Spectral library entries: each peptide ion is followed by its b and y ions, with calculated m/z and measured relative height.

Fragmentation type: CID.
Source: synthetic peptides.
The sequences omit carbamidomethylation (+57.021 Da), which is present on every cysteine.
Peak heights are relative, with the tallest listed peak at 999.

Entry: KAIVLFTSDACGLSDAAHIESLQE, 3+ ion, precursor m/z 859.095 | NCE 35
> 276.119	55 = y2
> 313.223	3 = b3
> 336.726	1 = b6++
> 387.250	3 = b7++
> 389.203	15 = y3
> 412.292	6 = b4
> 428.214	3 = y7++
> 476.235	69 = y4
> 488.279	2 = b9++
> 499.251	1 = y9++
> 525.376	12 = b5
> 600.281	7 = y11++
> 603.813	11 = b11++
> 605.278	12 = y5
> 632.324	10 = b12++
> 672.444	11 = b6
> 685.333	8 = y13++
> 688.866	23 = b13++
> 718.362	26 = y6
> 732.382	19 = b14++
> 765.349	13 = y14++
> 773.492	27 = b7
> 789.895	25 = b15++
> 800.867	25 = y15++
> 825.414	29 = b16++
> 901.897	6 = y17++
> 926.458	22 = y8
> 929.462	63 = b18++
> 952.421	10 = y18++
> 975.551	8 = b9
> 986.004	115 = b19++
> 997.495	14 = y9
> 1046.588	14 = b10
> 1050.525	701 = b20++
> 1082.497	8 = y20++
> 1094.041	282 = b21++
> 1112.522	17 = y10
> 1132.031	11 = y21++
> 1150.583	999 = b22++
> 1188.573	7 = y22++
> 1199.554	11 = y11
> 1206.619	18 = b11
> 1214.612	217 = b23++
> 1224.092	14 = y23++
> 1263.640	5 = b12
> 1312.638	4 = y12
> 1369.659	2 = y13
> 1376.724	6 = b13
> 1463.756	3 = b14
> 1529.690	1 = y14
> 1578.783	1 = b15
> 1720.857	1 = b17

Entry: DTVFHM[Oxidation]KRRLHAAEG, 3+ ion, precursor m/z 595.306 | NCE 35
> 205.082	24 = y2
> 217.082	43 = b2
> 276.119	11 = y3
> 299.153	15 = y6++
> 316.150	44 = b3
> 347.156	8 = y4
> 374.160	10 = b6++
> 377.204	3 = y7++
> 438.208	1 = b7++
> 455.254	31 = y8++
> 463.219	17 = b4
> 484.215	52 = y5
> 516.258	48 = b8++
> 519.302	40 = y9++
> 600.278	14 = b5
> 650.851	28 = b10++
> 661.349	367 = y11++
> 719.380	112 = b11++
> 734.883	999 = y12++
> 747.313	85 = b6
> 753.400	43 = y7
> 754.899	52 = b12++
> 784.417	468 = y13++
> 790.417	255 = b13++
> 834.941	9 = y14++
> 854.939	29 = b14++
> 875.408	4 = b7
> 909.501	5 = y8

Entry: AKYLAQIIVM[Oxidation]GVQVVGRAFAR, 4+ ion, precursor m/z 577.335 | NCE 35
> 175.119	10 = y1
> 182.105	1 = b3++
> 197.116	5 = y3++
> 200.139	37 = b2
> 207.459	2 = y5+++
> 226.466	6 = y6+++
> 246.156	9 = y2
> 259.489	5 = y7+++
> 274.166	6 = b5++
> 292.512	5 = y8+++
> 335.198	8 = y9+++
> 338.195	23 = b6++
> 339.196	73 = y6++
> 363.203	10 = b3
> 368.221	5 = y10+++
> 387.228	14 = y11+++
> 388.730	21 = y7++
> 393.224	12 = y3
> 394.737	69 = b7++
> 436.240	121 = y12+++
> 438.264	41 = y8++
> 451.279	125 = b8++
> 464.262	43 = y4
> 469.263	263 = y13+++
> 476.287	92 = b4
> 500.813	88 = b9++
> 502.293	156 = y9++
> 506.957	234 = y14+++
> 544.652	247 = y15+++
> 547.324	95 = b5
> 551.828	92 = y10++
> 587.338	37 = y16+++
> 602.842	40 = b11++
> 611.017	85 = y17+++
> 615.026	12 = b17+++
> 620.363	13 = y5
> 638.705	29 = b18+++
> 648.712	22 = y18+++
> 652.376	30 = b12++
> 653.856	655 = y12++
> 675.382	117 = b6
> 677.384	22 = y6
> 687.727	37 = b19+++
> 703.390	999 = y13++
> 711.406	16 = b20+++
> 716.405	25 = b13++
> 759.932	341 = y14++
> 765.939	35 = b14++
> 776.453	11 = y7
> 788.466	219 = b7
> 815.473	50 = b15++
> 816.474	166 = y15++
> 875.521	5 = y8
> 880.504	4 = y16++
> 901.551	108 = b8
> 957.553	4 = b18++
> 972.564	5 = y18++
> 1000.619	21 = b9
> 1003.580	11 = y9
> 1031.088	1 = b19++
> 1066.606	2 = b20++
> 1102.648	1 = y10
> 1118.143	1 = y20++
> 1147.654	2 = b10
> 1204.676	3 = b11
> 1303.744	1 = b12

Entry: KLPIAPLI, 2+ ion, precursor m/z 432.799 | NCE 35
> 132.102	94 = y1
> 242.186	340 = b2
> 245.186	75 = y2
> 262.184	5 = b5++
> 310.710	212 = b6++
> 339.239	34 = b3
> 342.239	999 = y3
> 367.252	268 = b7++
> 413.276	555 = y4
> 452.323	498 = b4
> 523.360	942 = b5
> 526.360	51 = y5
> 620.413	130 = b6
> 623.413	701 = y6
> 733.497	724 = b7
> 736.497	19 = y7